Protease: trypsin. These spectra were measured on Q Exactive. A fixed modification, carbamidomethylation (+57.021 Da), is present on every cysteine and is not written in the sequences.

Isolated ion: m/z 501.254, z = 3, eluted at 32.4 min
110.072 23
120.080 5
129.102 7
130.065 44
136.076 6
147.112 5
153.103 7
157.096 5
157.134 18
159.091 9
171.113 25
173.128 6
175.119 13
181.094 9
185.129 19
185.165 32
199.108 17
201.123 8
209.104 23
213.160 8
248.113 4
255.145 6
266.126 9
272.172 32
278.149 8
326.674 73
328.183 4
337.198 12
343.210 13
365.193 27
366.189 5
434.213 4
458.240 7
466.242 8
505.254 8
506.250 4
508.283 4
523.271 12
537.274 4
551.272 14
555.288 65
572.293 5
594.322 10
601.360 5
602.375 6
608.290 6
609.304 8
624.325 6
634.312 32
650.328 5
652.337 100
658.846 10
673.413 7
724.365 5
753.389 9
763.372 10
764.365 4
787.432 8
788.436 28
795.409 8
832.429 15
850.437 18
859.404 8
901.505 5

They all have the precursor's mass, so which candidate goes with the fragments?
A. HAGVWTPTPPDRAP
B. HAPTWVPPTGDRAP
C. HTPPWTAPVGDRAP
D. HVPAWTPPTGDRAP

The answer is HAGVWTPTPPDRAP, option A.

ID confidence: high, 90%
Interpreted peaks: 343.210: y3 +RAP, 458.240: y4 +D, 555.288: y5 +P, 278.149: y5²⁺, 652.337: y6 +P, 326.674: y6²⁺, 753.389: y7 +T, 209.104: b2 +HA, 266.126: b3 +G, 365.193: b4 +V, 551.272: b5 +W, 850.437: b8 +TPT, 537.274: y5-H2O, 832.429: y8-H2O, 248.113: b3-H2O, 634.312: b6-H2O, 366.189: b7-H2O²⁺, 337.198: a4, 129.102: internal GV-CO, 157.096: internal GV, 171.113: internal TP-CO, 199.108: internal TP, 466.242: internal PPDR, 110.072: imm. H, 159.091: imm. W